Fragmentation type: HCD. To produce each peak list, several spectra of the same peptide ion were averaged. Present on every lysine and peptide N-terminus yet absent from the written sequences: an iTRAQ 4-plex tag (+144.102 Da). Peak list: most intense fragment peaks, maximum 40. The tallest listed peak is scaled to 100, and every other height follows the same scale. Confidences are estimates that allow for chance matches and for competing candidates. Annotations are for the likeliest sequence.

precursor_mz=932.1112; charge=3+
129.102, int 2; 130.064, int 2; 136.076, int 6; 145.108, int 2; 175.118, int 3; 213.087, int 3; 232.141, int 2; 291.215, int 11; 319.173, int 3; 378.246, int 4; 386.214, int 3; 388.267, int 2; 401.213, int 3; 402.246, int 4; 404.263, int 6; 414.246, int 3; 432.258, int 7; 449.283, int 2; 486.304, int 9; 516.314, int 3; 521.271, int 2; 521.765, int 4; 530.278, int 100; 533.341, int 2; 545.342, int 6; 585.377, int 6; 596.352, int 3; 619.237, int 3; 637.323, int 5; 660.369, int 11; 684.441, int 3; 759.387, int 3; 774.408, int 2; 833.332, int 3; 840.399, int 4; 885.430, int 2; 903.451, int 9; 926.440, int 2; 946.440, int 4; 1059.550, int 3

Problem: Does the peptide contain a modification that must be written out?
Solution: No, none.

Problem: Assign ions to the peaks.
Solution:
ion	m/z
imm(Y)	136.076
intact tag	145.108
y1	175.118
internal PD	213.087
b1	232.141
b2	319.173
y3	386.214
a3	404.263
b3-H2O	414.246
b3	432.258
y8-H2O^2+	521.271
y8-NH3^2+	521.765
y8^2+	530.278
b4	545.342
internal PDYQD	619.237
y10^2+	637.323
b5	660.369
y6-NH3	759.387
b6	774.408
y13^2+	840.399
b7	903.451
parent-NH3^3+	926.440
y15^2+	946.440
y8	1059.550

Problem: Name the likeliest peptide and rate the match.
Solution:
  SSLIDNEPDYQDVDPWSFRPNR | 0.99

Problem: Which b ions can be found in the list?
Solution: b1, b2, b3, b4, b5, b6 and b7.

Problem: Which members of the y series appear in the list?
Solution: y1, y3, y8, y10, y13 and y15.

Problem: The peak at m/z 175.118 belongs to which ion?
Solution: For m/z 175.118, the assignment is y1: the last residue (R), charge 1+.